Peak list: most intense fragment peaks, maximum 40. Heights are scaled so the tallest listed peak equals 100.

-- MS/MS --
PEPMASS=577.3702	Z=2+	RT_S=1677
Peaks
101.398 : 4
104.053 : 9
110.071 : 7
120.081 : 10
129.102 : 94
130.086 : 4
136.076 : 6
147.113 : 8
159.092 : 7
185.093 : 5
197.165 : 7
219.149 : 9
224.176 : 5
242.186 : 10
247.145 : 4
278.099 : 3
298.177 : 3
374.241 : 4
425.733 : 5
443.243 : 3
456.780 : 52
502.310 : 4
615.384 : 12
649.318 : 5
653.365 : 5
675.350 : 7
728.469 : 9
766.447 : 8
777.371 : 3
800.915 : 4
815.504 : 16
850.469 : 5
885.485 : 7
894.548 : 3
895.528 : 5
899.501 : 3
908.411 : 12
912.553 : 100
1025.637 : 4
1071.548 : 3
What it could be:
  KIPSILQNIK 0.99
Elemental formula: C53H96N14O14 | Monoisotopic mass: 1152.7230 Da | Error: +2.4 ppm | Share of listed intensity explained: 71% | Cleavages seen: 8 of 9 | Protein's organism: Cellulophaga lytica | Neutral mass: 1152.726 Da
Assignments: 129.102 [y1-H2O], 130.086 [y1-NH3], 147.113 [y1], 185.093 [internal PS], 224.176 [b2-H2O], 242.186 [b2], 298.177 [internal IPS], 374.241 [y3], 456.780 [y8++], 615.384 [y5], 653.365 [internal PSILQN], 728.469 [y6], 815.504 [y7], 894.548 [b8], 895.528 [y8-NH3], 912.553 [y8], 1025.637 [y9]

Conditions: The study covers Cellulophaga lytica and Pseudosulfitobacter pseudonitzschiae. Sample details: material: cells from agar colonies; medium: RMAR agar (1.2% agar). The protease used was trypsin. For these measurements the instrument was Orbitrap Exploris 480 and fragmentation was done by HCD.